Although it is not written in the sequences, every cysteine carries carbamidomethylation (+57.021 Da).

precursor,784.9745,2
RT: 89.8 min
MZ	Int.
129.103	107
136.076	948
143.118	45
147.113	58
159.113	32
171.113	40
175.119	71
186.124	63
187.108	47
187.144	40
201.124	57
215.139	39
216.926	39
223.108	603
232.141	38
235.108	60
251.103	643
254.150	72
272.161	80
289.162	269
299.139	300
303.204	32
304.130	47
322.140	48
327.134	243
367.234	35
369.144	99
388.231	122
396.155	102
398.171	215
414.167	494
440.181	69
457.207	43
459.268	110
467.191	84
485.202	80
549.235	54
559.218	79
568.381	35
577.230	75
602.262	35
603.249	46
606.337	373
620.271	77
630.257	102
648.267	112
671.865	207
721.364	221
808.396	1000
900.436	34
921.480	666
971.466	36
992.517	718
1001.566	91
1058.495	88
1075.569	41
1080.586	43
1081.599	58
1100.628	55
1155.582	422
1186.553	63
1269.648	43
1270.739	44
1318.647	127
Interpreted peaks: 147.113 y1, 303.204 y3, 1001.566 y10, 1100.628 y11, 1270.739 y13, 186.124 b2, 568.381 b6, 129.103 y1-H2O
Top hit: GKLGLVGVNLSLDGVK [probable, 90%]
Calculated mass: 1567.9297 Da; Error: +3.0 ppm; Cleavages seen: 6 of 15; Protein: ATP-citrate synthase (Acly, Q91V92); Protein positions: 67-82; Observed mass: 1567.934 Da
Likely also present: SYYYAISDFAVGGR, 2+, precursor 784.87. Ions: 175.119 y1, 232.141 y2, 251.103 b2, 289.162 y3, 388.231 y4, 414.167 b3, 459.268 y5, 577.230 b4, 606.337 y6, 648.267 b5, 721.364 y7, 808.396 y8, 921.480 y9, 992.517 y10, 1155.582 y11, 1318.647 y12

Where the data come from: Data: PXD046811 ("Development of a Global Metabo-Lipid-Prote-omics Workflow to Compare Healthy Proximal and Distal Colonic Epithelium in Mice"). Source species: Mus musculus. Experimental condition: genotype: wild type; health: healthy. The protein sample was treated with trypsin for digestion. The spectra come from Q Exactive HF-X, and fragmentation was by HCD.